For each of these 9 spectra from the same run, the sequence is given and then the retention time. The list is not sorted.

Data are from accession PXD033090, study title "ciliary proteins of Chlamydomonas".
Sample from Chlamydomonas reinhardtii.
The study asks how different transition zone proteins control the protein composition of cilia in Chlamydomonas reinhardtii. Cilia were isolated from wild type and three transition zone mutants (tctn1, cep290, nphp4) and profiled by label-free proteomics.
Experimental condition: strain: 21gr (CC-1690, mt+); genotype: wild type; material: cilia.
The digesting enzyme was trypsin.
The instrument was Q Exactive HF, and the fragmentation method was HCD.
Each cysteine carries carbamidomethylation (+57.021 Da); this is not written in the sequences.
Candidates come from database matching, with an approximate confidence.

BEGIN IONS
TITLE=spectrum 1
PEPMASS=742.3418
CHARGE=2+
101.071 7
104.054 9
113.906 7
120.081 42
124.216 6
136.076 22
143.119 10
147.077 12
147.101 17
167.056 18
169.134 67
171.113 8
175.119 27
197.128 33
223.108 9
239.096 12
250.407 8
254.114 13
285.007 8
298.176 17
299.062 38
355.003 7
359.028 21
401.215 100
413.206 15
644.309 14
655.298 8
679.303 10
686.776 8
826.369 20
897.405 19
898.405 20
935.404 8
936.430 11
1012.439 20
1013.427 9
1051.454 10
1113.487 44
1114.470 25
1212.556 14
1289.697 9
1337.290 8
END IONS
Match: SSPVTDAFYDPER
Match confidence: very strong, 99%
Labelled peaks: 175.119 = y1; 401.215 = y3; 679.303 = y5; 826.369 = y6; 897.405 = y7; 1012.439 = y8; 1113.487 = y9; 1212.556 = y10; 655.298 = y11++; 254.114 = b3-H2O; 147.077 = a2; 169.134 = PV-CO internal; 197.128 = PV internal; 298.176 = PVT internal; 413.206 = PVTD internal; 120.081 = immonium F; 136.076 = immonium Y; 898.405 = y7 isotope
Elution time: 80.3 minutes

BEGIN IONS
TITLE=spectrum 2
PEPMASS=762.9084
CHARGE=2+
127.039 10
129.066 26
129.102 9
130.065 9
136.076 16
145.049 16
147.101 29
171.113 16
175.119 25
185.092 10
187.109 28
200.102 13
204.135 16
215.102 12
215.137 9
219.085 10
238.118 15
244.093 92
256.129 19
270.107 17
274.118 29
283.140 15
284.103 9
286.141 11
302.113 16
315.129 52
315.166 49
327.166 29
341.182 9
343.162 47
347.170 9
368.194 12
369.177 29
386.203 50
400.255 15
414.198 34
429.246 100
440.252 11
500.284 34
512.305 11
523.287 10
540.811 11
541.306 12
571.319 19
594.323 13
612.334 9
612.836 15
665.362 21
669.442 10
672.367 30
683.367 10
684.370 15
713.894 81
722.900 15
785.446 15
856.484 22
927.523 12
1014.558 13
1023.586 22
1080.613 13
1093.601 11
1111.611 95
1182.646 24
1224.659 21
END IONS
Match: GADVAPSAALTAAPNAK
Match confidence: very strong, 99%
Labelled peaks: 429.246 = y4; 500.284 = y5; 571.319 = y6; 672.367 = y7; 785.446 = y8; 856.484 = y9; 927.523 = y10; 1014.558 = y11; 1111.611 = y12; 1182.646 = y13; 129.066 = b2; 244.093 = b3; 343.162 = b4; 414.198 = b5; 129.102 = y1-H2O; 315.166 = y3-NH3; 1093.601 = y12-H2O; 386.203 = a5; 171.113 = VA internal; 185.092 = PS internal; 187.109 = DV-CO internal; 215.102 = DV internal; 215.137 = LT internal; 238.118 = APS-H2O internal; 256.129 = APS internal; 283.140 = APN internal; 286.141 = ADV internal; 327.166 = APSA internal; 341.182 = TAAP internal; 440.252 = PSAAL internal
Elution time: 60.0 minutes

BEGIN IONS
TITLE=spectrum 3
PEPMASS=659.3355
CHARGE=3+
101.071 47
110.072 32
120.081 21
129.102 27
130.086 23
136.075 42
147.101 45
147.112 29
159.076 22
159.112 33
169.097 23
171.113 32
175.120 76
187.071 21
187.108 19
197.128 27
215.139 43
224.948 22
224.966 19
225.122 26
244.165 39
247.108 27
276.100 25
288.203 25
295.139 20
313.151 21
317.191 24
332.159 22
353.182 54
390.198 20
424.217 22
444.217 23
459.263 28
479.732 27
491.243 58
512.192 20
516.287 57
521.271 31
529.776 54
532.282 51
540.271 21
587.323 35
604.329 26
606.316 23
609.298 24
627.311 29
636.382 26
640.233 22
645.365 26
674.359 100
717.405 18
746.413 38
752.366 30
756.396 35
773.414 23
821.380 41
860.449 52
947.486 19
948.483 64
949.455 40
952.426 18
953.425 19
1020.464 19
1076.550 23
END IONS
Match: PASAAAASPYAASSVSAGAAAAR
Match confidence: very strong, 99%
Labelled peaks: 175.120 = y1; 317.191 = y3; 459.263 = y5; 516.287 = y6; 587.323 = y7; 674.359 = y8; 773.414 = y9; 860.449 = y10; 947.486 = y11; 169.097 = b2; 540.271 = b7; 627.311 = b8; 756.396 = y9-NH3; 609.298 = b8-H2O; 332.159 = PYA internal; 136.075 = immonium Y
Elution time: 61.2 minutes

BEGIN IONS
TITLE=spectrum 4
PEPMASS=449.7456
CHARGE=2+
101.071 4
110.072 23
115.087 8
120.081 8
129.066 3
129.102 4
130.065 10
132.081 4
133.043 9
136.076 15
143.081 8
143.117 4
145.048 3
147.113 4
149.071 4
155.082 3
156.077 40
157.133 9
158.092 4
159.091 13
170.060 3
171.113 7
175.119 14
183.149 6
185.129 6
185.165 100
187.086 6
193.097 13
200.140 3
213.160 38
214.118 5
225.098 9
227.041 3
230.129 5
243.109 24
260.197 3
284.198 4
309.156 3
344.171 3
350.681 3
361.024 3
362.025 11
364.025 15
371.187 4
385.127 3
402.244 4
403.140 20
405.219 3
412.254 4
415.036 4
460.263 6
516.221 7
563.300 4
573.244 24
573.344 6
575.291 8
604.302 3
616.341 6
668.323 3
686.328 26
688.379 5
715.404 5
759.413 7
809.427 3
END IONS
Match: LVLGICSH
Match confidence: very strong, 99%
Labelled peaks: 156.077 = y1; 243.109 = y2; 403.140 = y3; 516.221 = y4; 573.244 = y5; 686.328 = y6; 213.160 = b2; 225.098 = y2-H2O; 385.127 = y3-H2O; 668.323 = y6-H2O; 185.165 = a2; 143.117 = LG-CO internal; 171.113 = LG internal; 284.198 = LGI internal; 110.072 = immonium H; 133.043 = immonium C(cam)
Elution time: 62.3 minutes

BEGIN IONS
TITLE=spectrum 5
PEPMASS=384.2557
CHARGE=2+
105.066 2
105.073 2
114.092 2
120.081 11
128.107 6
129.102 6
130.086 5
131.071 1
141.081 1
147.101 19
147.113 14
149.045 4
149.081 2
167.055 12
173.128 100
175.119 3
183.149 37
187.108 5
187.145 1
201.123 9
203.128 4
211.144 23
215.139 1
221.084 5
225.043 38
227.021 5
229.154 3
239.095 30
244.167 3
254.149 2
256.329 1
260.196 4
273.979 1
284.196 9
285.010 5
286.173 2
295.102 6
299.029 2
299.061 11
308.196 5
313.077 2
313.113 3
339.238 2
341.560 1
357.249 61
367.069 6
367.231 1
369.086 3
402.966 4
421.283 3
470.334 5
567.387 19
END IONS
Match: SIPLPIK
Match confidence: very strong, 98%
Labelled peaks: 147.113 = y1; 260.196 = y2; 357.249 = y3; 470.334 = y4; 567.387 = y5; 284.196 = y5++; 201.123 = b2; 129.102 = y1-H2O; 130.086 = y1-NH3; 339.238 = y3-H2O; 173.128 = a2; 183.149 = IP-CO internal; 211.144 = IP internal; 308.196 = PLP internal; 421.283 = IPLP internal
Elution time: 74.1 minutes

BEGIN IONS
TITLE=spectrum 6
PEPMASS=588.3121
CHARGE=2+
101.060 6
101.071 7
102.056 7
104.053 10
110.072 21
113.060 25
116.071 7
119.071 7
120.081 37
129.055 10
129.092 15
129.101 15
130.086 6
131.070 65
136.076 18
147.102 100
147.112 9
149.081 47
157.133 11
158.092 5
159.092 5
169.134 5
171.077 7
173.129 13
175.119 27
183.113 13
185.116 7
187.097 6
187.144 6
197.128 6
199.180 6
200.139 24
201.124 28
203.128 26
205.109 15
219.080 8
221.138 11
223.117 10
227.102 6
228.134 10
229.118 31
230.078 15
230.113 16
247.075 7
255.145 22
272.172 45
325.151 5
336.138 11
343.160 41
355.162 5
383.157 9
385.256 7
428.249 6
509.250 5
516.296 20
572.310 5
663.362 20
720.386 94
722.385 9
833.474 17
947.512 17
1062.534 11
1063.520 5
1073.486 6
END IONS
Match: LDNLGFMIPR
Match confidence: strong, 90%
Labelled peaks: 175.119 = y1; 272.172 = y2; 385.256 = y3; 516.296 = y4; 663.362 = y5; 720.386 = y6; 833.474 = y7; 947.512 = y8; 1062.534 = y9; 229.118 = b2; 343.160 = b3; 158.092 = y1-NH3; 255.145 = y2-NH3; 325.151 = b3-H2O; 201.124 = a2; 336.138 = GFM internal; 104.053 = immonium M; 120.081 = immonium F
Elution time: 112.8 minutes

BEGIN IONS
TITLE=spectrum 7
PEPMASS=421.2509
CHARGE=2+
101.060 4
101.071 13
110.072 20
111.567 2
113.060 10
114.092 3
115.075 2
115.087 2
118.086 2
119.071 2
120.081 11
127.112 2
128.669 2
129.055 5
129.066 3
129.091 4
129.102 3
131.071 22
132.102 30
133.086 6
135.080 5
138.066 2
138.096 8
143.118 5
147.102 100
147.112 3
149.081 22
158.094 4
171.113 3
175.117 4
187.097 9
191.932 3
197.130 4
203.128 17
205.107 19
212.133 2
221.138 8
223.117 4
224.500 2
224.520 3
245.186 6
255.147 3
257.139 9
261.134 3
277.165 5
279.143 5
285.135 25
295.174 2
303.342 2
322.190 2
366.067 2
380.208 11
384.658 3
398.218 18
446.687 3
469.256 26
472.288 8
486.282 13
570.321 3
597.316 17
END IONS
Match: HFLAQLL
Match confidence: strong, 95%
Labelled peaks: 132.102 = y1; 245.186 = y2; 285.135 = b2; 398.218 = b3; 469.256 = b4; 597.316 = b5; 114.092 = y1-H2O; 380.208 = b3-H2O; 257.139 = a2; 101.071 = immonium Q; 110.072 = immonium H; 120.081 = immonium F
Elution time: 110.4 minutes

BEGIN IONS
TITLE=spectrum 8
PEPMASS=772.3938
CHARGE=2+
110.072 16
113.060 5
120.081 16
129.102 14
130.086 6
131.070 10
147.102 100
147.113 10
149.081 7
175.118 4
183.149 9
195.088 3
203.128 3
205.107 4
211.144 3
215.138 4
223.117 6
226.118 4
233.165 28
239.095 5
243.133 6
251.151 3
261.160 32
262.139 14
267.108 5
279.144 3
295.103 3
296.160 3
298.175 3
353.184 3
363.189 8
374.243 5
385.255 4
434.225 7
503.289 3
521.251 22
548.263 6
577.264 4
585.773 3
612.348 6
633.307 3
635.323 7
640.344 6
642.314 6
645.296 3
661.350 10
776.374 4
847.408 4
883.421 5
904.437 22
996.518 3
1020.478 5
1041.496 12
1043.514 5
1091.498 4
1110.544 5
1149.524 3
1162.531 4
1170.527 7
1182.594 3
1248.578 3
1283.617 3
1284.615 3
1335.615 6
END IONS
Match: FLLEHGADINATDK
Match confidence: very strong, 99%
Labelled peaks: 147.113 = y1; 262.139 = y2; 363.189 = y3; 434.225 = y4; 548.263 = y5; 661.350 = y6; 776.374 = y7; 847.408 = y8; 904.437 = y9; 1041.496 = y10; 521.251 = y10++; 1170.527 = y11; 585.773 = y11++; 1283.617 = y12; 642.314 = y12++; 261.160 = b2; 374.243 = b3; 503.289 = b4; 640.344 = b5; 883.421 = b8; 996.518 = b9; 1110.544 = b10; 129.102 = y1-H2O; 130.086 = y1-NH3; 577.264 = y11-NH3++; 633.307 = b12-NH3++; 233.165 = a2; 612.348 = a5; 195.088 = HG internal; 215.138 = LE-CO internal; 243.133 = LE internal; 267.108 = EH internal; 110.072 = immonium H; 120.081 = immonium F; 1284.615 = y12 isotope
Elution time: 65.5 minutes

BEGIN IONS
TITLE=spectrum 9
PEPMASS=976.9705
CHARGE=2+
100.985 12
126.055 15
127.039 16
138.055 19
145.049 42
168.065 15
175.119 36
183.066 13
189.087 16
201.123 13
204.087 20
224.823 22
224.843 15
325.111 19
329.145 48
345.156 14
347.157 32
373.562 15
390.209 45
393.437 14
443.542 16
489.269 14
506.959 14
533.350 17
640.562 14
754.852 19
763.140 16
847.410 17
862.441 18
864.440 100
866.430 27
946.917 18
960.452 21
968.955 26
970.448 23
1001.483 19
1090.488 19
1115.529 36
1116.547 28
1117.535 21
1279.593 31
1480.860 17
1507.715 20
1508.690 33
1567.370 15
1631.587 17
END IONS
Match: STGTVTQYNHPMFVSQR
Match confidence: very strong, 99%
Labelled peaks: 175.119 = y1; 390.209 = y3; 489.269 = y4; 864.440 = y7; 1001.483 = y8; 1115.529 = y9; 1507.715 = y12; 189.087 = b2; 347.157 = b4; 847.410 = y7-NH3; 329.145 = b4-H2O
Elution time: 58.5 minutes